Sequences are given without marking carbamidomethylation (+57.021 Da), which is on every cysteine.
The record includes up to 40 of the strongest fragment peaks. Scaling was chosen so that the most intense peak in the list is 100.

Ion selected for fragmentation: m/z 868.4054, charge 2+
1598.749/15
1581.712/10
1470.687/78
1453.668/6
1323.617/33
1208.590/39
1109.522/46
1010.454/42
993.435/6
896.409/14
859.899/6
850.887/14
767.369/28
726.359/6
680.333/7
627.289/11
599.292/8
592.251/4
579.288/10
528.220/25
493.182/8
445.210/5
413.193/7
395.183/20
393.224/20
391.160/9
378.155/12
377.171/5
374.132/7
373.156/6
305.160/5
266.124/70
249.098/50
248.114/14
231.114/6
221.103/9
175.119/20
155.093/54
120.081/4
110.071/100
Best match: HQFDVVNESTGEAFR, probability 99%
Modified residues: none; Molecular formula: C75H110N22O26; Mass error: +0.0 ppm; Explained intensity: 85%; Precursor neutral mass: 1734.796 Da
Fragment annotation: {"175.119": "y(1)", "393.224": "y(3)", "579.288": "y(5)", "680.333": "y(6)", "767.369": "y(7)", "896.409": "y(8)", "1010.454": "y(9)", "1109.522": "y(10)", "1208.590": "y(11)", "1323.617": "y(12)", "1470.687": "y(13)", "1598.749": "y(14)", "266.124": "b(2)", "413.193": "b(3)", "528.220": "b(4)", "627.289": "b(5)", "726.359": "b(6)", "305.160": "y(2)-NH3", "993.435": "y(9)-NH3", "1453.668": "y(13)-NH3", "1581.712": "y(14)-NH3", "248.114": "b(2)-H2O", "249.098": "b(2)-NH3", "395.183": "b(3)-H2O", "599.292": "a(5)", "859.899": "parent-NH3++", "391.160": "internal-QFD", "110.071": "imm(H)", "120.081": "imm(F)"}

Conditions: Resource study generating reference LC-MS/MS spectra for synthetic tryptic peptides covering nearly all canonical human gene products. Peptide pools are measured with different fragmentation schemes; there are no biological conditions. Conditions of this sample: run type: standard. Fragmentation was carried out by HCD. No biological sample was used; the peptides were synthesised.